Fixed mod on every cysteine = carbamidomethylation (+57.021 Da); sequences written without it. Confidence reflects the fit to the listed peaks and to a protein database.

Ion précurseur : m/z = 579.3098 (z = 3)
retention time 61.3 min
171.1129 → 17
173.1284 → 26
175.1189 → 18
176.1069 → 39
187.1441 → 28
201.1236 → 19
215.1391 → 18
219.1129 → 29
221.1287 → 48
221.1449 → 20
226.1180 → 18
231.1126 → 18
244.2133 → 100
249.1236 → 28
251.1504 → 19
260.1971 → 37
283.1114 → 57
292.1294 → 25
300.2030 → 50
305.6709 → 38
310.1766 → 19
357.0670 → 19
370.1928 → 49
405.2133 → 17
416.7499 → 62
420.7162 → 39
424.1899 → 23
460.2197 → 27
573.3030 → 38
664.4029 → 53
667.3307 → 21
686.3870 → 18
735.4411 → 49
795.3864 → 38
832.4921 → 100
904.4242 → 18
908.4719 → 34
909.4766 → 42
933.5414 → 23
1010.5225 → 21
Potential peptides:
* M[Oxidation]YILHETPAGYALIK 0.99
Elemental formula: C81H126N18O22S; Monoisotopic mass: 1734.9015 Da; Precursor error: +3.5 ppm; Explained intensity: 42%; Source protein: SnoRNA binding protein, putative (EHI_183900, C4MAW3); Organism: Entamoeba histolytica; Residues the ladder does not order: M1-I3, L4-E6, G10-A12, I14-K15
Interpreted peaks: 187.1441 (y3 2+) | 226.1180 (internal-PAG) | 260.1971 (y2) | 283.1114 (a2) | 292.1294 (internal-AGY) | 405.2133 (internal-GYAL) | 416.7499 (y8 2+) | 424.1899 (b3) | 460.2197 (internal-PAGYA) | 573.3030 (precursor-H2O 3+) | 664.4029 (y6) | 735.4411 (y7) | 832.4921 (y8) | 904.4242 (b7) | 933.5414 (y9)

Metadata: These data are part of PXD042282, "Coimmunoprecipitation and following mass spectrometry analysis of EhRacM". Species sampled: Entamoeba histolytica HM-1:IMSS. Experimental condition: strain: HM-1:IMSS; material: trophozoites; genotype: HA-EhRacM overexpression; treatment: DSP crosslinking; medium: BIS medium; extract: anti-HA co-immunoprecipitation eluate. Proteins were proteolysed with trypsin. The experiment used Orbitrap Fusion Lumos as its mass spectrometer.